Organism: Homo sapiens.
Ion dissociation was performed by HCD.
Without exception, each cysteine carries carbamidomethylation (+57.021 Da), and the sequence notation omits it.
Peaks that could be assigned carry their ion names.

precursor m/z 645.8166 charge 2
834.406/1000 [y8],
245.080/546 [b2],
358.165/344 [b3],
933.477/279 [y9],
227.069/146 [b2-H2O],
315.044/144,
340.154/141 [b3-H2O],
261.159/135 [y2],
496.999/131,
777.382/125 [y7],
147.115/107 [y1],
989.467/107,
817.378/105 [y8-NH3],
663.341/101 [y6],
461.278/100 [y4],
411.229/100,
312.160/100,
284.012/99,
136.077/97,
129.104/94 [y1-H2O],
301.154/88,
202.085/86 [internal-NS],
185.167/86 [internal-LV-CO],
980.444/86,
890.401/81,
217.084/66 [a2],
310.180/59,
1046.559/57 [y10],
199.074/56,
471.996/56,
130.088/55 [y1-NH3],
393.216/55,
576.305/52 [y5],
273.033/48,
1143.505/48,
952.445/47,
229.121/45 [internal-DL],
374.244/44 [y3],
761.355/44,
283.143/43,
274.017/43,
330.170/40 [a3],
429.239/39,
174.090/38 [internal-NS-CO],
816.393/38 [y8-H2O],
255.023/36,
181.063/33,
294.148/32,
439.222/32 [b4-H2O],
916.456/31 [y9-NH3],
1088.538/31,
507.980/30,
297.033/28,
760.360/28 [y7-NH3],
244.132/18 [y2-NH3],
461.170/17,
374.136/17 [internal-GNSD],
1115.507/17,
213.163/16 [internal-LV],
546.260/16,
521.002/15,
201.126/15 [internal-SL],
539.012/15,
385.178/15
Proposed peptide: EDLVGNSDSLNK (very high, 99%)
Modified residues: none
Molecular formula: C52H87N15O23
Error: +6.8 ppm
Matched intensity: 68%
Bond coverage: 10 of 11
Observed mass: 1289.619 Da
Stretches of unproven order: E1-D2